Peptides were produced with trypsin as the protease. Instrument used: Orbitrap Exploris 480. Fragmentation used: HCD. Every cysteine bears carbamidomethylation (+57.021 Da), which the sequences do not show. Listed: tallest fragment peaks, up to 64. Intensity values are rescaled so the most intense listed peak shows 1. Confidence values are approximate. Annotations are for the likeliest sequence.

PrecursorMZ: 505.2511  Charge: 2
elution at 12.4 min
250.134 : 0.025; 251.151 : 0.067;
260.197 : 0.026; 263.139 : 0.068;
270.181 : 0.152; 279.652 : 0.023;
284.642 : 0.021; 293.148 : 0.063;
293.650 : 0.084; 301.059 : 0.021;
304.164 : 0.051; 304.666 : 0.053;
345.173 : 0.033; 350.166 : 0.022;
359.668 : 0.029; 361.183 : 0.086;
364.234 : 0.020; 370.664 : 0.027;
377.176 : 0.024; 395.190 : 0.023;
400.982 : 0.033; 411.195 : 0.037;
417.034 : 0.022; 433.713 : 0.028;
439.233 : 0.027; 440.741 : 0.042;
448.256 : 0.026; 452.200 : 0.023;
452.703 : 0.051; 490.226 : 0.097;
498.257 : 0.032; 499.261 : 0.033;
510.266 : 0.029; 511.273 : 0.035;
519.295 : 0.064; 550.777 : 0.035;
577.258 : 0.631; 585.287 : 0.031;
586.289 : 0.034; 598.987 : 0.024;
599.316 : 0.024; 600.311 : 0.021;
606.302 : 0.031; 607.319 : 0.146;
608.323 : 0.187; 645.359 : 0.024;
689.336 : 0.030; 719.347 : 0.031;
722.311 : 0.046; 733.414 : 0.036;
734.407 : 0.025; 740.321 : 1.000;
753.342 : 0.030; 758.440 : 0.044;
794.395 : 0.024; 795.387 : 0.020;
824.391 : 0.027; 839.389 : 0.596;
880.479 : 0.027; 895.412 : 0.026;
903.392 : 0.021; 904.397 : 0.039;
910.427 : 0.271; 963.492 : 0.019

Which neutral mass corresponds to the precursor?
1008.488 Da, the result of (m/z minus 1.00728) times 2.

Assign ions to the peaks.
263.14 is internal-VY, 270.18 is b3, 361.18 is y3, 370.66 is y6++, 411.20 is y7-H2O++, 490.23 is y4, 577.26 is y5, 722.31 is y6-H2O, 740.32 is y6, 839.39 is y7, 910.43 is y8

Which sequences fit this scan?
VAVYSEADR (0.99)